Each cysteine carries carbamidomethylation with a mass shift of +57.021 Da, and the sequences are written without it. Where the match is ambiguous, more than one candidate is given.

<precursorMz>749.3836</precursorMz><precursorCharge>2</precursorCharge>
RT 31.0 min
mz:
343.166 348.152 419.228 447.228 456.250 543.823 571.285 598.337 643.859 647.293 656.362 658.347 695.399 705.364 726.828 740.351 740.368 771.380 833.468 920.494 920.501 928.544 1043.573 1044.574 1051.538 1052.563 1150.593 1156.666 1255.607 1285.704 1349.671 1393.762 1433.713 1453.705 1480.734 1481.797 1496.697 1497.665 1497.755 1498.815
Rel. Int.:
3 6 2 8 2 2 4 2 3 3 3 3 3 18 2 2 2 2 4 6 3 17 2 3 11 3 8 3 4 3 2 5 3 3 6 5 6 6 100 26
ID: SPYVMSKPSAAFGR 0.90
Elemental formula: C67H104N18O19S; Precursor error: +5.4 ppm; Backbone bonds with an ion: 5 of 13; Protein: Beta-ketoadipyl-CoA thiolase (pcaF, A0A3M7TBN2); Position in protein: 123-136; Species: Chryseobacterium nematophagum; Observed mass: 1496.753 Da
Identified fragments: 705.36 y7, 833.47 y8, 920.49 y9, 1051.54 y10, 1150.59 y11, 348.15 b3, 447.23 b4, 647.29 b6-H2O, 419.23 a4, 740.37 p-H2O^2+, 1497.76 p

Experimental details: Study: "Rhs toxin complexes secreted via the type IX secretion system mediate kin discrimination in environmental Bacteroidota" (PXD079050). Sample source (organism): Chryseobacterium nematophagum. Sample conditions: material: culture supernatant (secreted proteins); time: overnight culture; extract: TCA precipitation. Cleavage enzyme: trypsin. What were the spectra measured on? timsTOF HT.